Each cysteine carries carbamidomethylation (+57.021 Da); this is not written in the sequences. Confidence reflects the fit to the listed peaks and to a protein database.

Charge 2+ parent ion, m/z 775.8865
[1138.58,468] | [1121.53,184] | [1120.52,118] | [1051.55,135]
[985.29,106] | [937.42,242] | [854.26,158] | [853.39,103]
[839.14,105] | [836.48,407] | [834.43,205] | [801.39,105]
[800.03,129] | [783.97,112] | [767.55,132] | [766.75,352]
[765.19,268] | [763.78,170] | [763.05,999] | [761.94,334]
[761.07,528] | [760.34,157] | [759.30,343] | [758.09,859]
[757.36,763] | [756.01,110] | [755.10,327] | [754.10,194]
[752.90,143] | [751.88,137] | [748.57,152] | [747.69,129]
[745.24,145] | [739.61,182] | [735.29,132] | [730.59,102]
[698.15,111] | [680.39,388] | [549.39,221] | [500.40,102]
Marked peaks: 500.40 [b5], 549.39 [y4], 680.39 [y5], 747.69 [y13++], 766.75 [prec-H2O++], 836.48 [y7], 937.42 [y8], 1051.55 [y9], 1121.53 [y10-NH3], 1138.58 [y10]
Call: GELLSNTGVMCLTR (99%)
Formula: C63H111N19O22S2
Calculated mass: 1549.7592 Da
Precursor error: -0.5 ppm
Share of listed intensity explained: 26%
Backbone bonds with an ion: 7 of 13
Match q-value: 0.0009
Species: Saccharomyces cerevisiae
Observed mass: 1549.758 Da
Order taken from the database: E2-L4, G8-V9, C11-R14

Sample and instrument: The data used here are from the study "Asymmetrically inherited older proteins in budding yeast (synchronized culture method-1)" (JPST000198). The sample under study is from Saccharomyces cerevisiae. Sample details: material: daughter cells; treatment: alpha-factor synchronization; time: one cell cycle after G1 release; fraction: fraction 12. The digesting enzyme was trypsin. Recorded on LTQ Orbitrap. Fragment masses are of low resolution, good to about 0.5 m/z.